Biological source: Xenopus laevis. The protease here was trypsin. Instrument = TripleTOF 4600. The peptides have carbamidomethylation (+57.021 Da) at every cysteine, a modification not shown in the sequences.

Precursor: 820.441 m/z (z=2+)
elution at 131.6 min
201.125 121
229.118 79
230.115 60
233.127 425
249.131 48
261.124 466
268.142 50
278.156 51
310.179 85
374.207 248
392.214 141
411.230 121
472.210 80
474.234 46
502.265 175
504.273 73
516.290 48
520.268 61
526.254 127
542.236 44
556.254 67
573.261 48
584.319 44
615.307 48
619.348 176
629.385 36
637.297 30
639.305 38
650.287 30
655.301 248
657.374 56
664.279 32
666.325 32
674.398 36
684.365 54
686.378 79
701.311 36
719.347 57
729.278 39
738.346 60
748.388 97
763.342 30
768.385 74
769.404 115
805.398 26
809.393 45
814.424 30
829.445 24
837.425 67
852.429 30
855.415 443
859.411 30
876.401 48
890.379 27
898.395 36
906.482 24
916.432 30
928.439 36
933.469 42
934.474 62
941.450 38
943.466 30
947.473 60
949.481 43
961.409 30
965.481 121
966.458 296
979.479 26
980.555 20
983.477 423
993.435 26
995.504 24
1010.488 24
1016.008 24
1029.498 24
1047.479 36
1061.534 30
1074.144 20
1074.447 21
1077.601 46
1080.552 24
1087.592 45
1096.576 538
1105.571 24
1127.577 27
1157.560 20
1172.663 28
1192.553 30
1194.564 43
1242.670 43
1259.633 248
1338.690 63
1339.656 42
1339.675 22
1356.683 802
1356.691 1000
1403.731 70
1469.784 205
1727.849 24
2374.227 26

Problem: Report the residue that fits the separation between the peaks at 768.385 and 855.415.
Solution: With a residue mass of 87.032, serine (S) matches the gap of 87.030.

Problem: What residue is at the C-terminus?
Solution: It is lysine (K).

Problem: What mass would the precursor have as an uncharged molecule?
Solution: With 1.00728 as the proton mass, (m/z − 1.00728) × 2 = 1638.867 Da.

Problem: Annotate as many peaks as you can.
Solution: [(310.179, "y2 +YK"), (411.230, "y3 +T"), (526.254, "y4 +D"), (655.301, "y5 +E"), (768.385, "y6 +I"), (855.415, "y7 +S"), (983.477, "y8 +Q"), (1096.576, "y9 +L"), (1259.633, "y10 +Y"), (1356.683, "y11 +P"), (1469.784, "y12 +L"), (637.297, "y5-H2O"), (966.458, "y8-NH3"), (1339.656, "y11-NH3")]

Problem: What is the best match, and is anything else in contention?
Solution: VALPYLQSIEDTYK
Probability correct: 99%
Lower-ranked matches: none found

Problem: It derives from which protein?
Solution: NADH dehydrogenase [ubiquinone] 1 alpha subcomplex subunit 10, mitochondrial (ndufa10.S, Q6NTQ9), residues 225 to 238.

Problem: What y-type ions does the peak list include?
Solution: y2, y3, y4, y5, y6, y7, y8, y9, y10, y11 and y12.